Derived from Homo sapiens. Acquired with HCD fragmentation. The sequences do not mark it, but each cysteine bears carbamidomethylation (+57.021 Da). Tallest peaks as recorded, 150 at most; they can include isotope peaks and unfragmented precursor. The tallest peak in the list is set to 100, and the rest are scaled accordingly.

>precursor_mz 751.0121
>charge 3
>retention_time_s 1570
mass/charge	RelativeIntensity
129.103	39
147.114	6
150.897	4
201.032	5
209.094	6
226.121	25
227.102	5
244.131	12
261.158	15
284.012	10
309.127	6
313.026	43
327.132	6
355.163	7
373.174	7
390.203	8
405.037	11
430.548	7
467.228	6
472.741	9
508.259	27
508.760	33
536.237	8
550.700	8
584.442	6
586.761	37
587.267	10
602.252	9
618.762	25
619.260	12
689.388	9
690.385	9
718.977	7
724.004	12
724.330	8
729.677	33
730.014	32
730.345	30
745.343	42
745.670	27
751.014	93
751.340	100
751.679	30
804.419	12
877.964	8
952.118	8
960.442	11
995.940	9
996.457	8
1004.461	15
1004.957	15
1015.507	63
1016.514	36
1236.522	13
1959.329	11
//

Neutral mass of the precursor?
By the relation M = (m/z − 1.00728) × 3, M is 2250.014 Da.

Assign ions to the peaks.
147.114: y1, 261.158: y2, 390.203: y3, 689.388: y6, 804.419: y7, 1015.507: y9, 508.259: y9²⁺, 1004.461: y17²⁺, 244.131: b2, 373.174: b3, 602.252: b5, 960.442: b8, 1236.522: b10, 618.762: b10²⁺, 995.940: b17²⁺, 129.103: y1-H2O, 226.121: b2-H2O, 227.102: b2-NH3, 355.163: b3-H2O, 536.237: b9-H2O²⁺, 729.677: parent-CH4SO³⁺, 745.343: parent-NH3³⁺, 751.014: parent³⁺, 327.132: int(PND), 508.760: y9²⁺ 13C, 619.260: b10²⁺ 13C, 730.014: parent-CH4SO³⁺ 13C, 730.345: parent-CH4SO³⁺ 13C2, 745.670: parent-NH3³⁺ 13C, 1004.957: y17²⁺ 13C, 1016.514: y9 13C

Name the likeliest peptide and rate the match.
DKENDKTEEM[Oxidation]PNDSVLENK (99%)

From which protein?
Nuclear autoantigenic sperm protein (NASP, P49321), residues 484 to 502.